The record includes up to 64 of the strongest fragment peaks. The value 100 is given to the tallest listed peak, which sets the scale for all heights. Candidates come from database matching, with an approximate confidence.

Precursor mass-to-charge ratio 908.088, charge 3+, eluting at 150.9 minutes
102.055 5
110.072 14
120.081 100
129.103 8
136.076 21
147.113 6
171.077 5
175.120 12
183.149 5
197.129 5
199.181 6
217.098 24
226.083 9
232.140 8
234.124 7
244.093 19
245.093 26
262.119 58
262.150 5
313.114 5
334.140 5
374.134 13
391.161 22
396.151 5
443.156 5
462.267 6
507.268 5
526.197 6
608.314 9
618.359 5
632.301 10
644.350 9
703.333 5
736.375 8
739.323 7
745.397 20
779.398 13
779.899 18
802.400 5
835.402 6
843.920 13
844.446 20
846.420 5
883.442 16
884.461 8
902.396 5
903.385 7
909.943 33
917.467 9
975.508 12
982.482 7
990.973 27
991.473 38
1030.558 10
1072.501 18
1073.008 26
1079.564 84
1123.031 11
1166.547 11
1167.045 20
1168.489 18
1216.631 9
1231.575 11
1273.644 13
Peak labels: 102.055 immonium E; 110.072 immonium H; 120.081 immonium F; 136.076 immonium Y; 175.120 y1; 197.129 int PV; 226.083 int NE-18; 232.140 y2; 234.124 a2; 244.093 int NE; 245.093 b2-17; 262.119 b2; 374.134 b3-17; 391.161 b3; 507.268 y4; 608.314 y5; 736.375 y6; 779.398 y14^2; 779.899 y14^2+i; 835.402 y15-17^2; 843.920 y15^2; 883.442 y7; 902.396 prec-17^3; 990.973 y17^2; 991.473 y17^2+i; 1072.501 y18^2; 1073.008 y18^2+i; 1079.564 y9; 1123.031 y19^2; 1166.547 y20^2; 1167.045 y20^2+i; 1216.631 y10; 1273.644 y11
Proposed sequence: FNESTYYMEGNLGHPVFQTQFGR
Assignment confidence: confident, 99%
Modified residues: none; Chemical formula: C123H172N32O37S; Calculated monoisotopic mass: 2721.2282 Da; Matched intensity: 70%; Backbone bonds with an ion: 16 of 22; Stretches of unproven order: F1-N2, Y7-M8, G10-L12, P15-V16, Q20-F21

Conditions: Sample source (organism): Homo sapiens. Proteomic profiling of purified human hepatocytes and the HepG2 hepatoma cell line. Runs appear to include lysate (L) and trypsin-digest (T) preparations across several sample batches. Sample conditions: method: Q Exactive, LC-MS/MS. Precursor fragmentation: HCD.